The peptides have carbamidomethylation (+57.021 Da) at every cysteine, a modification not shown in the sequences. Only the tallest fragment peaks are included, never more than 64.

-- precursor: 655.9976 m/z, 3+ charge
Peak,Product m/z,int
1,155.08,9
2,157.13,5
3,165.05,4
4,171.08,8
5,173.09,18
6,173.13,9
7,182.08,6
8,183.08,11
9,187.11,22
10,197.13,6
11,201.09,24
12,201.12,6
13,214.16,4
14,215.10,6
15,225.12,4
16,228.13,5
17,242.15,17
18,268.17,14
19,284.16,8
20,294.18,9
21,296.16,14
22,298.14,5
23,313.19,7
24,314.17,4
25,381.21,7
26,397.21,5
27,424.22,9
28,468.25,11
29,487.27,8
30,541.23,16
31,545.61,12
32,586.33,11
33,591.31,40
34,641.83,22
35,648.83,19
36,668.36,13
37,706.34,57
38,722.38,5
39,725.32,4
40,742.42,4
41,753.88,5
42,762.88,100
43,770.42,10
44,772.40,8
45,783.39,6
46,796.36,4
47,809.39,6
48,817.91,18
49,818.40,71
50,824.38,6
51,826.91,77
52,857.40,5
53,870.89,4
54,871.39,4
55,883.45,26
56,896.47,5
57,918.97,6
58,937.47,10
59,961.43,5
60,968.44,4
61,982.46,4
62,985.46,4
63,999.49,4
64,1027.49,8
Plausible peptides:
- EAIQLDDERIDSLSSFK (confidence 0.99)
Elemental formula: C84H136N22O32
Error: +1.0 ppm
Cleavages seen: 13 of 16
Source protein: Collagen alpha-2(VI) chain (COL6A2, P12110)
Measured neutral mass: 1964.971 Da
Order taken from the database: E8-R9, S12-L13, F16-K17
Peaks accounted for: 173.09: a2, 173.13: SL-CO internal, 183.08: b2-H2O, 201.09: b2, 201.12: SL internal, 214.16: IQ-CO internal, 242.15: IQ internal, 294.18: y2, 296.16: b3-H2O, 313.19: AIQ internal, 314.17: b3, 381.21: y3, 424.22: b4-H2O, 468.25: y4, 591.31: y10++, 648.83: y11++, 668.36: y6, 706.34: y12++, 753.88: y13-H2O++, 762.88: y13++, 783.39: y7, 817.91: y14-H2O++, 818.40: y14-NH3++, 826.91: y14++, 883.45: y15++, 896.47: y8, 918.97: y16++

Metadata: Source species: Homo sapiens. Protease for the digest: trypsin. Mass spectrometer Orbitrap Fusion Lumos, fragmentation HCD.